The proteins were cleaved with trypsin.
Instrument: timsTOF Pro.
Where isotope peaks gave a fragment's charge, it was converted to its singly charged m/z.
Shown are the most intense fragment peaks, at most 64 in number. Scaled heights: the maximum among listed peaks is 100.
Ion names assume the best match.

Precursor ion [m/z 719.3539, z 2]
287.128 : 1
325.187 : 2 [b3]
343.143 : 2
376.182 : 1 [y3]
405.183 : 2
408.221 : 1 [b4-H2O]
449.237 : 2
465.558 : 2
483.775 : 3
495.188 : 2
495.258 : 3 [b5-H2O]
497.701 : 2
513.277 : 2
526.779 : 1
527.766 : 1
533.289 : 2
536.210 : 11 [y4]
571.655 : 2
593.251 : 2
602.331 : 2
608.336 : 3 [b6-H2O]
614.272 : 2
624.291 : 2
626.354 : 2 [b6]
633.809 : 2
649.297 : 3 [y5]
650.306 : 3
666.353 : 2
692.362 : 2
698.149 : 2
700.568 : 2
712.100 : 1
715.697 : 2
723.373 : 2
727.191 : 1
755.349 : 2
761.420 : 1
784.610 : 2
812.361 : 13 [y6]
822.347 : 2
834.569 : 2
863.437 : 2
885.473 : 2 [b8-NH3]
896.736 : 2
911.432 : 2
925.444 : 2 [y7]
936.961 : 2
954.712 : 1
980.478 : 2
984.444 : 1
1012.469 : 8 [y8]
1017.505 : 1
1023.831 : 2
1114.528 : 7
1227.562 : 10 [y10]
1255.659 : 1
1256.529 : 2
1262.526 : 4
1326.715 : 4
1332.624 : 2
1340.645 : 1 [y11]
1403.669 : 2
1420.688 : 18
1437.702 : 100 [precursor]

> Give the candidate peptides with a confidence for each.
* PINTSLYLC[+57.0215]DNK: 0.99

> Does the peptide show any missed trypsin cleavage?
No.